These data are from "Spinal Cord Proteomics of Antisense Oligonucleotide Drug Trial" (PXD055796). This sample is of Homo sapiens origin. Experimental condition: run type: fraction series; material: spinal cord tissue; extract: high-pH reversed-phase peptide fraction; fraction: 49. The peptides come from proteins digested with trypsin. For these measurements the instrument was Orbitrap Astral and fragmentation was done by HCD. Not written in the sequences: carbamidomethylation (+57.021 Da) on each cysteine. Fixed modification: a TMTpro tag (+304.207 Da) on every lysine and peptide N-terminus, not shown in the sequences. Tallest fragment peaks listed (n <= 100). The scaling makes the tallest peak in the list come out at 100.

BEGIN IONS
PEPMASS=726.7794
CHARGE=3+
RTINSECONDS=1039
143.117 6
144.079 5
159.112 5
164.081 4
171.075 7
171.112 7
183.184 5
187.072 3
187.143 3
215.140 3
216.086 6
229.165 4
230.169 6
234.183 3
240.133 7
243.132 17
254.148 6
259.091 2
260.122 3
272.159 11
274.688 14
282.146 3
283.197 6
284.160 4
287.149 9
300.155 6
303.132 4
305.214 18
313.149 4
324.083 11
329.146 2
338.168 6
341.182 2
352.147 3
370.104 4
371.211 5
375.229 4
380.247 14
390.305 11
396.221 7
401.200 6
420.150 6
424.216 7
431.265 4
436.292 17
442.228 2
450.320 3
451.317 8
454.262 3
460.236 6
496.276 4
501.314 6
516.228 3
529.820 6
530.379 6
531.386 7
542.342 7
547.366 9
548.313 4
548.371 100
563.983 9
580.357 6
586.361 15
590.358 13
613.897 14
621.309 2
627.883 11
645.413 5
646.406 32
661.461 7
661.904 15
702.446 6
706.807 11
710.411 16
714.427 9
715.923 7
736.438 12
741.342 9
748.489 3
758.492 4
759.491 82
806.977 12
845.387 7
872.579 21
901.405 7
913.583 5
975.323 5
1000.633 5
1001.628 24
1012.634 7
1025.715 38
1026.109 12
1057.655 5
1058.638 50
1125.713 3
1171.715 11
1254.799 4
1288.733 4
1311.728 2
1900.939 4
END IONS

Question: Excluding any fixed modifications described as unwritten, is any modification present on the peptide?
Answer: No modification to report.

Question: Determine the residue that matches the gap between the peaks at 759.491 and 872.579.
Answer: The gap equals 113.088 and corresponds to leucine or isoleucine (L/I), which has a residue mass of 113.084.

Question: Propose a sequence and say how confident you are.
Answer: LLDLLEGLTGTSLPK (very high)

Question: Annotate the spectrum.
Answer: int. GL-28 = 143.12, int. GL = 171.11, int. EG = 187.07, int. LT-28 = 187.14, int. LT = 215.14, int. LE = 243.13, int. GLT-18 = 254.15, int. TGT = 260.12, int. GLT = 272.16, y2^2 = 274.69, int. LEG-18 = 282.15, int. LEG = 300.16, intact tag = 305.21, a1 = 390.31, int. EGLT = 401.20, y1 = 451.32, b2 = 531.39, y2 = 548.37, y9-18^2 = 580.36, b3 = 646.41, y3 = 661.46, y11^2 = 710.41, y4 = 748.49, b4 = 759.49, b5 = 872.58, b6 = 1001.63, b7 = 1058.64, b8 = 1171.72, y10-18 = 1288.73

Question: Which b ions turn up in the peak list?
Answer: b2, b3, b4, b5, b6, b7 and b8.